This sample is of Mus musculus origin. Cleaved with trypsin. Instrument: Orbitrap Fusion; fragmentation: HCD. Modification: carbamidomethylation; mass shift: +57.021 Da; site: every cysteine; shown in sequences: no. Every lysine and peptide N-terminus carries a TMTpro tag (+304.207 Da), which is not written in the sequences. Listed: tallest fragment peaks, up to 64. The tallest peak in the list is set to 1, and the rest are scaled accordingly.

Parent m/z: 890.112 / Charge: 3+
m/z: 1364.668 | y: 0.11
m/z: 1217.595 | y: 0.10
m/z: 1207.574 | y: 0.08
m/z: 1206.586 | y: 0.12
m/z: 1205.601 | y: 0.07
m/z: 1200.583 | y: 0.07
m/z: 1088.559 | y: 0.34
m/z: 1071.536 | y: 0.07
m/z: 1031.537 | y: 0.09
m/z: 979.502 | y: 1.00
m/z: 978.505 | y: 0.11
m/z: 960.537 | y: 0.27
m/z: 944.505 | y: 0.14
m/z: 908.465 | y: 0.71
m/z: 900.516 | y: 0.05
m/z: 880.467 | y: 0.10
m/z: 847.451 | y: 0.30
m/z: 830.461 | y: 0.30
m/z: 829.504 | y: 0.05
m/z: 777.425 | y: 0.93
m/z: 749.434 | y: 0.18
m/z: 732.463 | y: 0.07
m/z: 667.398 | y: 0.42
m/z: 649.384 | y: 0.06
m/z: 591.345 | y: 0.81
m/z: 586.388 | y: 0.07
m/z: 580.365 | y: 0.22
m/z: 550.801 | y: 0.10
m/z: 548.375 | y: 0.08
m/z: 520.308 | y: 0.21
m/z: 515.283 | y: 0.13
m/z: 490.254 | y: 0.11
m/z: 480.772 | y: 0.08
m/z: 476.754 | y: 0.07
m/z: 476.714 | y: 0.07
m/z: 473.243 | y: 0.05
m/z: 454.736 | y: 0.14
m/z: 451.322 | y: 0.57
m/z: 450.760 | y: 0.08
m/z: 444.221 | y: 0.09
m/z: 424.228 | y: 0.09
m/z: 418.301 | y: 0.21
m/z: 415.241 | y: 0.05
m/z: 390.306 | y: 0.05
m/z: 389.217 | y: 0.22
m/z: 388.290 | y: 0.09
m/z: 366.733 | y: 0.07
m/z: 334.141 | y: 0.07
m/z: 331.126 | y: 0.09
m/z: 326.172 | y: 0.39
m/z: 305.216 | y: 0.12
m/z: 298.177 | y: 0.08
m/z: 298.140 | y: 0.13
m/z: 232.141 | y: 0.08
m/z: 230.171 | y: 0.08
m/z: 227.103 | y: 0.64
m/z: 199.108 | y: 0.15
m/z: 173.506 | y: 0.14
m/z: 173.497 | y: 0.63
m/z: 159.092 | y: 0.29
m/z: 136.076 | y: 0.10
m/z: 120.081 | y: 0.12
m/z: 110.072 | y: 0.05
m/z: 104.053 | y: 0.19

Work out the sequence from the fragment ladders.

Precursor m/z 890.112, charge 3+, neutral mass 2667.314 Da.

With water plus a proton (19.018) as the starting point, the y ladder from the C-terminus reads:
y1 451.322: +432.304 = K(+304.21)
y2 580.365: +129.043 = E
y3 667.398: +87.033 = S
y4 830.461: +163.063 = Y
y5 944.505: +114.044 = N
y6 1031.537: +87.032 = S
y7 1088.559: +57.022 = G
y8 1217.595: +129.036 = E
y9 1364.668: +147.073 = F
MH+ - last y ion: 1303.65 = a gap that this step does not resolve

b ladder, read from the N-terminal end, beginning with a proton (1.007):
b 520.308: +519.301 = a mass that would fit N + T, or Q + S, after taking off the terminal +304.21
b 591.345: +71.037 = A
b 777.425: +186.080 = W
b 908.465: +131.040 = M
b 979.502: +71.037 = A
b 1205.601: +226.099 = a mass that would fit E + P

Between the cleavages of b 1205.601 and y 1364.668, by the precursor mass: 99.06 = V

The steps fix [gap 519.301]AWMA[gap 226.099]VFEGSNYSEK, where a mass stands for residues that they leave open.

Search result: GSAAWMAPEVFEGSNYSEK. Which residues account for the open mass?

- [TMTpro]-GSA: calculated 519.298, observed 519.301
- PE: calculated 226.095, observed 226.099
Calculated mass 2667.314 Da; observed 2667.314 Da.

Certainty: 0.99
Explained peaks: 104.053 M immonium; 120.081 F immonium; 136.076 Y immonium; 159.092 W immonium; 199.108 int(PE-CO); 227.103 int(PE); 298.140 int(APE); 305.216 whole tag; 326.172 int(PEV); 334.141 int(FEG); 451.322 y1; 473.243 int(PEVF); 520.308 b3; 580.365 y2; 591.345 b4; 649.384 y3-H2O; 667.398 y3; 749.434 a5; 777.425 b5; 830.461 y4; 880.467 a6; 908.465 b6; 944.505 y5; 979.502 b7; 1031.537 y6; 1071.536 y7-NH3; 1088.559 y7; 1200.583 y8-NH3; 1205.601 b9; 1217.595 y8; 1364.668 y9